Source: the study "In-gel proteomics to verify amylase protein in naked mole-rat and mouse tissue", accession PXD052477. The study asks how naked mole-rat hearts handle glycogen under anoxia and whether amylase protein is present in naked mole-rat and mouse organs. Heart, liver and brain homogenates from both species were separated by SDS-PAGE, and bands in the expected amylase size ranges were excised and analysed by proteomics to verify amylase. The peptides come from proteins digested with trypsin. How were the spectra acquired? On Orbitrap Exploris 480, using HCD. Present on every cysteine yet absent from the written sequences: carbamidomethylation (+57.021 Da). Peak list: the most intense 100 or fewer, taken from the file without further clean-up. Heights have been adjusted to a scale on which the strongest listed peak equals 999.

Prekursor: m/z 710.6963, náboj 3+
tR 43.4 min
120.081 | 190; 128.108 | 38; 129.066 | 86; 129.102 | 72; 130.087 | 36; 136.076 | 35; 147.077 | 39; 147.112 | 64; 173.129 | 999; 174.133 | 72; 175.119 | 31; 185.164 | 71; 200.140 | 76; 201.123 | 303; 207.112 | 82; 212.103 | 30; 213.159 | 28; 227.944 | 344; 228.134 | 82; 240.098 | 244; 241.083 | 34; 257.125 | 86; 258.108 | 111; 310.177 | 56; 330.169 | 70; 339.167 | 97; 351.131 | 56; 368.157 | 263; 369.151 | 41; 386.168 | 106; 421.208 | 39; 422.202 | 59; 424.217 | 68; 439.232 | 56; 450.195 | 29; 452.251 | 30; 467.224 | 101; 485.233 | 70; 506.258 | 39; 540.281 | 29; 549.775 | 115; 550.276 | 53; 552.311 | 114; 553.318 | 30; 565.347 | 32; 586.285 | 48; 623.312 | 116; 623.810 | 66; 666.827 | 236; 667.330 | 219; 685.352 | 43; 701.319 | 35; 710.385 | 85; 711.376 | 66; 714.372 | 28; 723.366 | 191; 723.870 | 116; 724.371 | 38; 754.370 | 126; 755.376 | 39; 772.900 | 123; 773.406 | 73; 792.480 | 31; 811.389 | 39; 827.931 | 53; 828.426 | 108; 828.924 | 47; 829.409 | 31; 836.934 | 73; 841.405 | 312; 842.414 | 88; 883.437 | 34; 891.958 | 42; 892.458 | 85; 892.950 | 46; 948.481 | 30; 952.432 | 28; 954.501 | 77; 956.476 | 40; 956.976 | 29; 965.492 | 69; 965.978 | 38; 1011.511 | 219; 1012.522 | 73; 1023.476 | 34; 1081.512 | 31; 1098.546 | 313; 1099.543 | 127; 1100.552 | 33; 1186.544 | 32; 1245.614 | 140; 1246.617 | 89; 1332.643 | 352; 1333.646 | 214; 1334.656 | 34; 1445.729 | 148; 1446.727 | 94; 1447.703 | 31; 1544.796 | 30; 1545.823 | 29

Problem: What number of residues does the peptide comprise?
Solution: The peptide is 19 residues long.

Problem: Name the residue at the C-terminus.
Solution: Lysine (K).

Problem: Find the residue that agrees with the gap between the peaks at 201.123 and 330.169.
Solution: The gap comes to 129.046. The residue that fits is glutamate (E), residue mass 129.043.

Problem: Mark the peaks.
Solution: y1 147.112, y2 310.177, y3 424.217, y4 552.311, y6 754.370, y7 841.405, y7++ 421.208, y8 954.501, y9 1011.511, y9++ 506.258, y10 1098.546, y10++ 549.775, y11 1245.614, y11++ 623.312, y12 1332.643, y12++ 666.827, y13 1445.729, y13++ 723.366, y14 1544.796, y14++ 772.900, y15++ 836.934, y17++ 965.492, b2 201.123, b3 330.169, b5 586.285, b6 685.352, y1-H2O 129.102, y1-NH3 130.087, y2-NH3++ 147.077, y10-NH3 1081.512, y13-H2O++ 714.372, y15-H2O++ 827.931, y15-NH3++ 828.426, y16-H2O++ 891.958, y16-NH3++ 892.458, y17-H2O++ 956.476, a2 173.129, internal VI-CO 185.164, internal QV-CO 200.140, internal VI 213.159, internal QV 228.134, internal EQ-H2O 240.098, internal QQ 257.125, internal EQ 258.108, internal EQQ-H2O 368.157, internal EQQ 386.168, internal EQQV 485.233, F immonium 120.081, Y immonium 136.076, a2 13C 174.133, y10++ 13C 550.276, y4 13C 553.318, y11++ 13C 623.810, y12++ 13C 667.330, y13++ 13C 723.870, y13++ 13C2 724.371, y6 13C 755.376, y14++ 13C 773.406, y15-NH3++ 13C 828.924, y7 13C 842.414, y17-H2O++ 13C 956.976, y9 13C 1012.522, y10 13C 1099.543, y10 13C2 1100.552, y11 13C 1246.617, y12 13C 1333.646, y12 13C2 1334.656, y13 13C 1446.727

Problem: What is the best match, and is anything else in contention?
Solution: SIEQQVISFSGLSSDKNYK (prob. 0.99)

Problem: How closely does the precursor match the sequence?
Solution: theoretical_mz=710.6953; error=+1.4 ppm.

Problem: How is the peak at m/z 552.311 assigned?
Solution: mz=552.311; ion=y4; description=the last 4 residues (KNYK), charge 1+